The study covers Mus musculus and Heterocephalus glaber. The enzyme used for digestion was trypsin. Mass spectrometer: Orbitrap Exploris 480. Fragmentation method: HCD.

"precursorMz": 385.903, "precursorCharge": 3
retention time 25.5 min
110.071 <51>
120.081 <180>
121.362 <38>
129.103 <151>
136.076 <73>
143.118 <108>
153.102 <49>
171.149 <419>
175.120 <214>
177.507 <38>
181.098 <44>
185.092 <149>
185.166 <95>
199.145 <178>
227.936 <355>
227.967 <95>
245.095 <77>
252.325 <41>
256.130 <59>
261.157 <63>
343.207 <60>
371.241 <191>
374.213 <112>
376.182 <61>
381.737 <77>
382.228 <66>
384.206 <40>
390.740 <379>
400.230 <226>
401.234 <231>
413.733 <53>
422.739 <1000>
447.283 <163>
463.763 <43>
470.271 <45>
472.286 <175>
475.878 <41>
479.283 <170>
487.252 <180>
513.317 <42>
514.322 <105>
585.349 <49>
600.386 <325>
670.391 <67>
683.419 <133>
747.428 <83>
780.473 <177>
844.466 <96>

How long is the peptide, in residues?
10 amino acid residues.

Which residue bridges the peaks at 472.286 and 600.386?
A residue mass of 128.095, that of lysine (K), matches the observed gap of 128.100.

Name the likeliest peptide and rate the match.
VVLPM(+15.99)KTPVR
Match confidence: 0.99

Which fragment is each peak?
171.15 a2 | 175.12 y1 | 199.15 b2 | 245.10 internal-PM(+15.99) | 371.24 y3 | 374.21 y6^2 | 390.74 y7-CH4SO^2 | 413.73 y7-H2O^2 | 422.74 y7^2 | 447.28 y8-CH4SO^2 | 470.27 y8-H2O^2 | 472.29 y4 | 479.28 y8^2 | 600.39 y5 | 683.42 y6-CH4SO | 747.43 y6 | 780.47 y7-CH4SO | 844.47 y7